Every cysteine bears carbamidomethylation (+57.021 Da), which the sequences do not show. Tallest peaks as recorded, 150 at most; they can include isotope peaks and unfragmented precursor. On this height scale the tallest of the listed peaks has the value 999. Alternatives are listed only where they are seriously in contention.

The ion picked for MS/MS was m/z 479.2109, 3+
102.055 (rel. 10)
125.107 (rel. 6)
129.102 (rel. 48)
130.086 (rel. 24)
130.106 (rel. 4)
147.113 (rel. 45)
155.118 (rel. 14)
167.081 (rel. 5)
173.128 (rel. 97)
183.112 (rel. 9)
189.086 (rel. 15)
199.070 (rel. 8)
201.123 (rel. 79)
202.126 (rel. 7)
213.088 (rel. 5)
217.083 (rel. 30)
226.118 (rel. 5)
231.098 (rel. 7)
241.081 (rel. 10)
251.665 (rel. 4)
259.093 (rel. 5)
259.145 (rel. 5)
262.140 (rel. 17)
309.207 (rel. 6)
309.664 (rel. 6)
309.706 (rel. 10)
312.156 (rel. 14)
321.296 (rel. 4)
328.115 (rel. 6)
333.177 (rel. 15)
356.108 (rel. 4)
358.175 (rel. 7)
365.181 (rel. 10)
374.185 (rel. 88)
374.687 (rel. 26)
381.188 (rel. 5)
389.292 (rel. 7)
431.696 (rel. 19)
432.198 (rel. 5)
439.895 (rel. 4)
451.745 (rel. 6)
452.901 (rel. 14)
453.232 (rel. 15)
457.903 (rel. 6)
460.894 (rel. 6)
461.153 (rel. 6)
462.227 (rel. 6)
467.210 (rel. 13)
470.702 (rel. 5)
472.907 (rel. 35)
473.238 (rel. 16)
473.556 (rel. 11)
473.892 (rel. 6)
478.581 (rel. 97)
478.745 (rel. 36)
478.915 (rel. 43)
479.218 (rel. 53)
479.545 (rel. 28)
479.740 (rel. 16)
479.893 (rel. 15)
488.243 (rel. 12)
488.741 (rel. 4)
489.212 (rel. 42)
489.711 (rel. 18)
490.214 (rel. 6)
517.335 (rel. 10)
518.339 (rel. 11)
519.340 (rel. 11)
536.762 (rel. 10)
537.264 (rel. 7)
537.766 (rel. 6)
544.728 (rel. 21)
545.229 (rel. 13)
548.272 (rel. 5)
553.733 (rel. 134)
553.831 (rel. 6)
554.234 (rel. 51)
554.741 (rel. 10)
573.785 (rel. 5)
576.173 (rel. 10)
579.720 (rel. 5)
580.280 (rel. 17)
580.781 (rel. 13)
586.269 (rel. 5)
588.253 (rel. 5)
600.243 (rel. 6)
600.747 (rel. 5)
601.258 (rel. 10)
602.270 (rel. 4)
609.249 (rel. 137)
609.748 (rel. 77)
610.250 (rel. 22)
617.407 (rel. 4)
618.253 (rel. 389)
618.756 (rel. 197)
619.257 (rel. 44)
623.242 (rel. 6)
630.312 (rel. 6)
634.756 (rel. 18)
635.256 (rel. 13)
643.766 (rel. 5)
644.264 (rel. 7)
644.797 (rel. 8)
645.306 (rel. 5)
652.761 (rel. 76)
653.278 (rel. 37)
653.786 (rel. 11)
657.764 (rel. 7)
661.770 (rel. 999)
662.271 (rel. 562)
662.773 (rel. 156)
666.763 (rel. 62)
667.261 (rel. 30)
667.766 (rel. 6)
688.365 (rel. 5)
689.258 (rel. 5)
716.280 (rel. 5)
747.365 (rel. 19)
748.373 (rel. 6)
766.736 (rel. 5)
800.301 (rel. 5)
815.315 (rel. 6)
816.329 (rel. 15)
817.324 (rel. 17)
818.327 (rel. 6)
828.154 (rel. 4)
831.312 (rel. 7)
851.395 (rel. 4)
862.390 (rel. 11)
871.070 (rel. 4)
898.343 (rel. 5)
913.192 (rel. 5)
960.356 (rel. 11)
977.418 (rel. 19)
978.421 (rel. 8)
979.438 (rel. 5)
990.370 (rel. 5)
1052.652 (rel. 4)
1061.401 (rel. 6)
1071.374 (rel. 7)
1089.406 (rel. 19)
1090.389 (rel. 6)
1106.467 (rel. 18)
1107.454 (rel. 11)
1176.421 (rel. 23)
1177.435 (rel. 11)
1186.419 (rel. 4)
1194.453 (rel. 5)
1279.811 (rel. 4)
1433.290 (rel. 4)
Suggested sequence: LSEEDDEREADK (99%)
Mods: none
Theoretical neutral mass: 1434.6110 Da
Intensity explained: 76%
Precursor neutral mass: 1434.611 Da
Residues whose order the peaks leave open: R8-E9
Annotated peaks: {"102.055": "immonium E", "129.102": "y1-H2O", "130.086": "y1-NH3", "130.106": "y1-H2O iso1", "147.113": "y1", "173.128": "a2", "183.112": "b2-H2O", "189.086": "int(SE-CO)", "199.070": "int(SE-H2O)", "201.123": "b2", "202.126": "b2 iso1", "217.083": "int(SE)", "231.098": "int(EE-CO)", "241.081": "int(EE-H2O)", "259.093": "int(EE)", "262.140": "y2", "309.664": "y5²⁺", "312.156": "b3-H2O", "333.177": "y3", "365.181": "y6-H2O²⁺", "374.185": "y6²⁺", "374.687": "y6²⁺ iso1", "431.696": "y7²⁺", "432.198": "y7²⁺ iso1", "461.153": "int(SEED)", "489.212": "y8²⁺", "489.711": "y8²⁺ iso1", "490.214": "y8²⁺ iso2", "544.728": "y9-H2O²⁺", "545.229": "y9-H2O²⁺ iso1", "553.733": "y9²⁺", "554.234": "y9²⁺ iso1", "554.741": "y9²⁺ iso2", "609.249": "y10-H2O²⁺", "609.748": "y10-H2O²⁺ iso1", "610.250": "y10-H2O²⁺ iso2", "618.253": "y10²⁺", "618.756": "y10²⁺ iso1", "619.257": "y10²⁺ iso2", "652.761": "y11-H2O²⁺", "661.770": "y11²⁺", "662.271": "y11²⁺ iso1", "662.773": "y11²⁺ iso2", "689.258": "b6", "747.365": "y6", "748.373": "y6 iso1", "800.301": "b7-H2O", "862.390": "y7", "977.418": "y8", "978.421": "y8 iso1", "1106.467": "y9"}

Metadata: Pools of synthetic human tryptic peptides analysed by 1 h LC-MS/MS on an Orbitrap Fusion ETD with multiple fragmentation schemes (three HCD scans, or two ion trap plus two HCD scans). Sample conditions: run type: standard. Precursor fragmentation: HCD. No biological sample was used; the peptides were synthesised.